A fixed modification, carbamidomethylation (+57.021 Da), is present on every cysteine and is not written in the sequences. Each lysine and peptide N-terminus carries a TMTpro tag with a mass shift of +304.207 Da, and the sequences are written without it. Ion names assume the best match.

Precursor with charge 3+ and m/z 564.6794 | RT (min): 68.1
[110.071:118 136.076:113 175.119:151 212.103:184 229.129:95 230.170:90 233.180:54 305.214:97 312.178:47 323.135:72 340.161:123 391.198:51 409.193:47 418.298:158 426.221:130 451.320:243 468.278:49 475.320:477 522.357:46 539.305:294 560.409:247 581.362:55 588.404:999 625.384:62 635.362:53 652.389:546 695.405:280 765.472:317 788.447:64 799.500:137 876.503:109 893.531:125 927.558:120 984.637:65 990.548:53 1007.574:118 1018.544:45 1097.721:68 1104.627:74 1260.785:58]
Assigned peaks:
mz,ion
175.12,y1 +R
312.18,y2 +H
426.22,y3 +N
539.31,y4 +I
652.39,y5 +L
765.47,y6 +L
893.53,y7 +Q
1007.57,y8 +N
1104.63,y9 +P
418.30,b1 +L
475.32,b2 +G
588.40,b3 +L
799.50,b5 +PN
927.56,b6 +Q
409.19,y3-NH3
635.36,y5-NH3
876.50,y7-NH3
990.55,y8-NH3
560.41,a3
212.10,PN internal
340.16,PNQ internal
110.07,imm H
305.21,whole tag
Leading candidate: LGLPNQLLINHR
Confidence in the match: 0.99
Modifications: only the fixed ones | Formula: C70[13C]7H131N21[15N]2O19 | Precursor mass error: -0.2 ppm | Matched intensity: 76% | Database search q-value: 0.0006

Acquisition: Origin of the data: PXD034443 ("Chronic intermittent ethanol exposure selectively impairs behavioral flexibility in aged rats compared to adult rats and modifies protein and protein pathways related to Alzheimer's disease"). The material is from Rattus norvegicus. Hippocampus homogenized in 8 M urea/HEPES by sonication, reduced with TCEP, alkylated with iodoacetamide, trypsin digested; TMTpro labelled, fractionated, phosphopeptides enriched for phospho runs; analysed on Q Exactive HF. Protease used: trypsin. The measurements were made on Q Exactive HF.